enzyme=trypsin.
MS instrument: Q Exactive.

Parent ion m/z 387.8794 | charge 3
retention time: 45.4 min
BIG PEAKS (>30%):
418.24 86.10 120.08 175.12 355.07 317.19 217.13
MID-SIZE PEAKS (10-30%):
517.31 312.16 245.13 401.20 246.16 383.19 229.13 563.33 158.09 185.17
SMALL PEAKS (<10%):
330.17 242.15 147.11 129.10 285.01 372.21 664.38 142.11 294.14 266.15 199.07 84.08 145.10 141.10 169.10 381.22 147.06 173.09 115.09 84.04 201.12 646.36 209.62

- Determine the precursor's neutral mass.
  In daltons, 1160.616, from (m/z − 1.00728) × 3.

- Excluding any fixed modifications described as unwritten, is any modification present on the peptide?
  Nope.

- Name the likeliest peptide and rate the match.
  1. ESLAPFVTAAR [near certain]

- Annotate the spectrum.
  {"Imm-E-18": 84.04, "Imm-L/I": 86.10, "Imm-F": 120.08, "internal AP-28": 141.10, "internal TA-28": 145.10, "y(1)-17": 158.09, "internal AP": 169.10, "internal TA": 173.09, "y(1)": 175.12, "b(2)-18": 199.07, "internal SL": 201.12, "y(4)^2": 209.62, "internal PF-28": 217.13, "y(2)-17": 229.13, "internal PF": 245.13, "y(2)": 246.16, "b(3)-18": 312.16, "y(3)": 317.19, "b(3)": 330.17, "y(7)-18^2": 372.21, "y(7)^2": 381.22, "b(4)-18": 383.19, "b(4)": 401.20, "y(4)": 418.24, "y(5)": 517.31, "y(6)-18": 646.36, "y(6)": 664.38}

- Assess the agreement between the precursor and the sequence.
  The deviation from the calculated m/z of 387.8803 is -2.2 ppm.